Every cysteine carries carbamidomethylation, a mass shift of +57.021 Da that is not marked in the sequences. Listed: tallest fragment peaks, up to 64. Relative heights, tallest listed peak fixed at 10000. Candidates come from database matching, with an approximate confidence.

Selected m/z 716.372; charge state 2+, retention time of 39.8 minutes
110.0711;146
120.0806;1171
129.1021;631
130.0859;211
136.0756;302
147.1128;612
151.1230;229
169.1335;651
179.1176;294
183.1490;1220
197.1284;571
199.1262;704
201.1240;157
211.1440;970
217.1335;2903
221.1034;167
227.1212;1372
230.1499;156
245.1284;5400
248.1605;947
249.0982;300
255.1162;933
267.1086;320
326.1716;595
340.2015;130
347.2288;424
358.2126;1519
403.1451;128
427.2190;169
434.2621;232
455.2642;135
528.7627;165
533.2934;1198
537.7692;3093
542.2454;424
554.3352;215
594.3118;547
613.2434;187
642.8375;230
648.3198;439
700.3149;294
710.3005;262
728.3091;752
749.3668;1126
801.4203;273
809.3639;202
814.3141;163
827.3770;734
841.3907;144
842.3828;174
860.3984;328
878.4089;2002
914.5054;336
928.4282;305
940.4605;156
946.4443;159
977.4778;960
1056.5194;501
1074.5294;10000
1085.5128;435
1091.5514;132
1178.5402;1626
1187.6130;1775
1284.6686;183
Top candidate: FPLPVETN(deam)GEVTK
Confidence in the match: 0.99
PTMs: deamidation on N8
Elemental formula: C65H102N14O22
Intensity explained: 80%
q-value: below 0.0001
Precursor neutral mass: 1430.729 Da
Residues the ladder does not order: G9-E10
Peak labels:
110.0711;146 [none]
120.0806;1171 [imm. F]
129.1021;631 [y1-H2O]
130.0859;211 [y1-NH3]
136.0756;302 [none]
147.1128;612 [y1]
151.1230;229 [none]
169.1335;651 [int(PV-CO)]
179.1176;294 [none]
183.1490;1220 [int(PL-CO)]
197.1284;571 [int(PV)]
199.1262;704 [none]
201.1240;157 [int(VT)]
211.1440;970 [int(PL)]
217.1335;2903 [a2]
221.1034;167 [none]
227.1212;1372 [none]
230.1499;156 [y2-H2O]
245.1284;5400 [b2]
248.1605;947 [y2]
249.0982;300 [none]
255.1162;933 [none]
267.1086;320 [none]
326.1716;595 [int(PVE)]
340.2015;130 [b3-H2O]
347.2288;424 [y3]
358.2126;1519 [b3]
403.1451;128 [int(ETN(deam)G)]
427.2190;169 [int(PVET)]
434.2621;232 [none]
455.2642;135 [b4]
528.7627;165 [y10-H2O++]
533.2934;1198 [y5]
537.7692;3093 [y10++]
542.2454;424 [int(PVETN(deam))]
554.3352;215 [b5]
594.3118;547 [y11++]
613.2434;187 [none]
642.8375;230 [y12++]
648.3198;439 [y6]
700.3149;294 [none]
710.3005;262 [none]
728.3091;752 [none]
749.3668;1126 [y7]
801.4203;273 [none]
809.3639;202 [none]
814.3141;163 [none]
827.3770;734 [none]
841.3907;144 [none]
842.3828;174 [none]
860.3984;328 [y8-H2O]
878.4089;2002 [y8]
914.5054;336 [none]
928.4282;305 [none]
940.4605;156 [none]
946.4443;159 [none]
977.4778;960 [y9]
1056.5194;501 [y10-H2O]
1074.5294;10000 [y10]
1085.5128;435 [b10]
1091.5514;132 [none]
1178.5402;1626 [none]
1187.6130;1775 [y11]
1284.6686;183 [y12]

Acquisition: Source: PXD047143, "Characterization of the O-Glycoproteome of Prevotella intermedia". Origin (species): Prevotella intermedia ATCC 25611 = DSM 20706. Digestion of the proteins employed trypsin. The spectra were recorded on Orbitrap Fusion Lumos.